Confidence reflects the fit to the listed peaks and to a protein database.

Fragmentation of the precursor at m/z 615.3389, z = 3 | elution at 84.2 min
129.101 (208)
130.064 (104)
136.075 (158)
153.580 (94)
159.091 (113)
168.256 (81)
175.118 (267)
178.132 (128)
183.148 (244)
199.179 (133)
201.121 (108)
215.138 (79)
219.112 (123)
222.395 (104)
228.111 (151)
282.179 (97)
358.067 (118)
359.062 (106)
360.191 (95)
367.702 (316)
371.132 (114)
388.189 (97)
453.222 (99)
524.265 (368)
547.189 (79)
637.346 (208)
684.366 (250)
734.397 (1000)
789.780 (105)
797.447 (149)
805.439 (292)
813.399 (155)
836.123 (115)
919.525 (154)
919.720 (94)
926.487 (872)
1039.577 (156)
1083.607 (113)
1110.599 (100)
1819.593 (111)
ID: LIERGDIEIAPLAFMR [very high]
PTMs: none
Elemental formula: C83H138N22O23S
Theoretical neutral mass: 1843.0026 Da
Error: -4.2 ppm
Matched intensity: 61%
Bond coverage: 10 of 15
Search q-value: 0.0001
Protein: PhoH-like protein (ybeZ, A0A0K2GJL4)
Measured neutral mass: 1842.995 Da
What each peak is: 734.397 [y6], 926.487 [b8], 524.265 [y4], 367.702 [y6^2], 805.439 [y7], 175.118 [y1], 684.366 [b6], 637.346 [y5], 1039.577 [b9], 797.447 [b7], 199.179 [a2], 219.112 [internal-AF], 1110.599 [b10], 453.222 [y3], 282.179 [internal-IAP], 153.580 [y2^2]

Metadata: The sample analysed here came from Nitrospira moscoviensis. Experimental condition: run type: fraction series; strain: M-1; genome: NZ_CP011801.1; material: cells; medium: NOB mineral salts medium with nitrite; setting: membrane bioreactor, steady state; extract: soluble protein fraction, high pH reversed-phase fractionated; fraction: high pH fraction 7. Protein digestion was performed with trypsin. The measurements were made on Q Exactive.